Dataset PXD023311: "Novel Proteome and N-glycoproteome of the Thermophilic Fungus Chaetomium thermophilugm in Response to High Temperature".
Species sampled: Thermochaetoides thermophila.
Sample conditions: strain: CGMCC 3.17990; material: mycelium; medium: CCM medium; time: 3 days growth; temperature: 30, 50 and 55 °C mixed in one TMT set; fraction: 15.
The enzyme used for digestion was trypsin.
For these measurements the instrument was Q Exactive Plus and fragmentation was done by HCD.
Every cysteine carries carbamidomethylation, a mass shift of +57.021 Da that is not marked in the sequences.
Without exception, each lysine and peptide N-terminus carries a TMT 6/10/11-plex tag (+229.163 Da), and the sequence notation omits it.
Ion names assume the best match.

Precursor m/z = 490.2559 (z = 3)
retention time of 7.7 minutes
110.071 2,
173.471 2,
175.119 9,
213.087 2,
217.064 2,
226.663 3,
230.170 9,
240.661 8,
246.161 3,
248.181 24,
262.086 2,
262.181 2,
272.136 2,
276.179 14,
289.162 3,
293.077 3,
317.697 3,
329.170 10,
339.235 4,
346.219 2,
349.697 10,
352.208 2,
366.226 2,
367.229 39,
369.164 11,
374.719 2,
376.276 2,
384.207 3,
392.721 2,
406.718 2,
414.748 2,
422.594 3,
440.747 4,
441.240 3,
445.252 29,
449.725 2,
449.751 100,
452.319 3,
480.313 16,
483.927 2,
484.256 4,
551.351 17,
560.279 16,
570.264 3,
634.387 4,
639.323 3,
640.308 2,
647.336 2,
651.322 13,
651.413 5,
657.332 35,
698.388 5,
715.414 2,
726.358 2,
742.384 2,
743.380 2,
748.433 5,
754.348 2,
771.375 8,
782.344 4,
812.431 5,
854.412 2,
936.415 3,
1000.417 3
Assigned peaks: {"b1+": 367.23, "y6+": 657.33, "y4+": 445.25, "b3+": 551.35, "y5+": 560.28, "b2+": 480.31, "b3++": 276.18, "y6++": 329.17, "b4++": 349.70, "intact tag": 230.17, "y1+": 175.12, "b2++": 240.66, "y7+": 771.38, "b5-CH4SO+": 748.43, "b4+": 698.39, "b5+": 812.43, "precursor-H2O+++": 484.26, "a1+": 339.24, "b4-CH4SO+": 634.39, "a2+": 452.32, "y2+": 289.16, "y6-H2O+": 639.32, "y2-NH3+": 272.14, "b5++": 406.72, "y6-NH3+": 640.31, "immonium H": 110.07, "y8-CH4SO+": 854.41, "y7-NH3+": 754.35, "int(PD)": 213.09, "int(M(ox)N)": 262.09}
Candidate: HIAM(ox)NPDGVNR 0.99
Mods: oxidation on M4
Calculated mass: 1467.7455 Da
Mass error: +0.2 ppm
Intensity explained: 55%
Cleavages seen: 9 of 10
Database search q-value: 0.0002
Neutral mass: 1467.746 Da
Residues the ladder does not order: G8-V9